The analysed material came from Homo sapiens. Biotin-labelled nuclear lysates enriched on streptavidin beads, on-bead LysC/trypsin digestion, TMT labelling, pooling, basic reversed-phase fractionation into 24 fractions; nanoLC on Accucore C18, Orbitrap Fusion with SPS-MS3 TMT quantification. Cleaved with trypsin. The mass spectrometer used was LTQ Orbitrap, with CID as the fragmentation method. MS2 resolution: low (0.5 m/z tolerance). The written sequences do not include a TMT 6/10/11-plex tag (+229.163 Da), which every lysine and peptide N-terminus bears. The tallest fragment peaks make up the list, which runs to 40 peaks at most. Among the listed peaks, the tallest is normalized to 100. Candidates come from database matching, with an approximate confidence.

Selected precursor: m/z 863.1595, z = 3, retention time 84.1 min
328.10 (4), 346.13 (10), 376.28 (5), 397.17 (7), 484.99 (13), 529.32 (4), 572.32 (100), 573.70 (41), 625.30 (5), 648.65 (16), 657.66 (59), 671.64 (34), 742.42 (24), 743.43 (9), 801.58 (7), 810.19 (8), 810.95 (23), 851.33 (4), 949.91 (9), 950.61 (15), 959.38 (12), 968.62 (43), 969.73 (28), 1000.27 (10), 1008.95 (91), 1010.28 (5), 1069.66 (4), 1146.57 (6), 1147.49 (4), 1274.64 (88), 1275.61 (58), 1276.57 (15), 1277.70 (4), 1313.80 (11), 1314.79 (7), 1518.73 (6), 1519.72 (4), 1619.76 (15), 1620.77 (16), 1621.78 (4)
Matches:
- WIFQDNLQPFTPSLVPVK - 0.90
Elemental formula: C119[13C]8H193N25[15N]2O30
Intensity explained: 85%
Bonds covered: 8 of 17
Protein: Ligand-dependent nuclear receptor-interacting factor 1 (LRIF1, Q5T3J3)
Residues: 291-308
Species: Homo sapiens
Measured neutral mass: 2586.457 Da
Ion assignments: 376.28 [y1], 484.99 [y7++], 529.32 [b2], 572.32 [y3], 573.70 [b7++], 648.65 [y10-H2O++], 657.66 [y10++], 671.64 [y4], 801.58 [b11-H2O++], 810.19 [b11++], 949.91 [b14-H2O++], 950.61 [y7-H2O], 959.38 [b14++], 968.62 [y7], 969.73 [y7 13C], 1008.95 [b15++], 1069.66 [y8], 1146.57 [b7], 1147.49 [b7 13C], 1274.64 [b8], 1275.61 [b8 13C], 1313.80 [y10], 1314.79 [y10 13C], 1518.73 [b10], 1519.72 [b10 13C], 1619.76 [b11], 1620.77 [b11 13C]